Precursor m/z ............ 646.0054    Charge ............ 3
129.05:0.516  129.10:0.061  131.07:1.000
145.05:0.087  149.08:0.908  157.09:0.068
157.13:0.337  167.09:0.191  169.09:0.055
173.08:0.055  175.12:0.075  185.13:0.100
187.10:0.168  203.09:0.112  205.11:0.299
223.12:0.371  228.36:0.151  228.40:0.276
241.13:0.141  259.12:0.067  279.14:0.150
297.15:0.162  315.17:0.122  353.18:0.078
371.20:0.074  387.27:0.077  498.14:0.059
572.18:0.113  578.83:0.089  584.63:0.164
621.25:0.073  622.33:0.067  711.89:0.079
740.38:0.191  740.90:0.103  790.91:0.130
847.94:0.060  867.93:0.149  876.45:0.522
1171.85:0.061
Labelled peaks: 157.13: a2, 175.12: y1, 185.13: b2, 387.27: y3, 578.83: y10 2+, 584.63: y16 3+, 711.89: y12 2+, 740.38: y13 2+, 790.91: y14 2+, 847.94: y15 2+, 867.93: y16-NH3 2+, 876.45: y16 2+
First choice: ALGNTGHEIGRQAEDVIR
ID confidence: 90%
Modified residues: none; Matched intensity: 26%; Cleavages seen: 8 of 17; Organism: Homo sapiens; Precursor neutral mass: 1934.994 Da; Peptide ends: one end was not made by the enzyme

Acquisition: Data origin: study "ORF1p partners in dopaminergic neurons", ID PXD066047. The study covers Homo sapiens and Mus musculus. The proteins underwent trypsin digestion. MS2 spectra: HCD, acquired on Orbitrap Exploris 480.